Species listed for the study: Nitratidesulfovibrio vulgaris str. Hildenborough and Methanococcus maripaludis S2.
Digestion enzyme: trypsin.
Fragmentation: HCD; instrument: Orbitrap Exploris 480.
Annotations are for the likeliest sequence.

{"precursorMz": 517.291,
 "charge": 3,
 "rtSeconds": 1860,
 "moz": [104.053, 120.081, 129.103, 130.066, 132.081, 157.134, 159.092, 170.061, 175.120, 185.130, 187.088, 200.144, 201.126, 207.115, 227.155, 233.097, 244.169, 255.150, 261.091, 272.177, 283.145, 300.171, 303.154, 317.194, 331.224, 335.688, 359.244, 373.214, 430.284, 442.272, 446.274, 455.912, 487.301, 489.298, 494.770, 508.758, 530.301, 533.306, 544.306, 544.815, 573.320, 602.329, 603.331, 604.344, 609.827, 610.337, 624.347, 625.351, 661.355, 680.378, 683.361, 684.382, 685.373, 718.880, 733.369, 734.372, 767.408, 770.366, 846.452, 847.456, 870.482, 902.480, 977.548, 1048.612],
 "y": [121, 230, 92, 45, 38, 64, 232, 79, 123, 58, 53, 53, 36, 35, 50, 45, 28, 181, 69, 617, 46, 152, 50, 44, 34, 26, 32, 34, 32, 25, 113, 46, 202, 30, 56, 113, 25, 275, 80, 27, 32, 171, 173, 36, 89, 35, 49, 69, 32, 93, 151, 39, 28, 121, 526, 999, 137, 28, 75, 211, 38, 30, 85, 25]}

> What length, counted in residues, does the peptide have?
Residues: 14.

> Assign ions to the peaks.
175.12: y1 +R; 359.24: y3 +AL; 446.27: y4 +S; 533.31: y5 +S; 680.38: y6 +F; 767.41: y7 +S; 977.55: y9 +PL; 261.09: b2 +ME; 335.69: b6++; 870.48: b8 +LS; 233.10: a2; 104.05: imm M; 120.08: imm F

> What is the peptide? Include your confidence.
{"MELKAPLSFSSALR": 0.99}
Likely interfering peptide: WIMDGLAAR (2+), giving 300.17: b2; 317.19: y3; 487.30: y5; 602.33: y6; 733.37: y7; 846.45: y8